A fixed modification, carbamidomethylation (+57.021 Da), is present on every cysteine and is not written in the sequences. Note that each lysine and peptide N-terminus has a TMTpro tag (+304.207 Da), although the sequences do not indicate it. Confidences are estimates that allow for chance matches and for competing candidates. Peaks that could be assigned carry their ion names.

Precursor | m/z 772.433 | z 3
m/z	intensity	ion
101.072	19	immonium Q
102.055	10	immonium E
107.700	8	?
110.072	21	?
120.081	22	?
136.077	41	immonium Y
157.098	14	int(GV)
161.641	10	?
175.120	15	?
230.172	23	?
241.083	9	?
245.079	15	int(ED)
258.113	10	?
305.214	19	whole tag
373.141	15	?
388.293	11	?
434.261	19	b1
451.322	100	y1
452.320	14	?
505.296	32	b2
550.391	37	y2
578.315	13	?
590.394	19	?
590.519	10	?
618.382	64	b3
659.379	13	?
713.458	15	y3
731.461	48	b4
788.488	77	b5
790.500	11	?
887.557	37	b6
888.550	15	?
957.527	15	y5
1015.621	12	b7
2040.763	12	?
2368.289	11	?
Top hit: EALLGVQEDVDEYVK
How sure: almost certain, 99%
PTMs: only the fixed ones
Formula: C91[13C]14H169N19[15N]4O34
Theoretical neutral mass: 2314.2553 Da
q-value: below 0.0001
From protein: Reticulocalbin-2 (Rcn2, Q8BP92)
Residues: 45-59
Species: Mus musculus
Neutral mass: 2314.277 Da
Residues the ladder does not order: E8-V10, D11-E12

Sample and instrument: The biological material was derived from Mus musculus. Sample details: material: medial prefrontal cortex. The protease used was trypsin. Instrument = Orbitrap Fusion Lumos.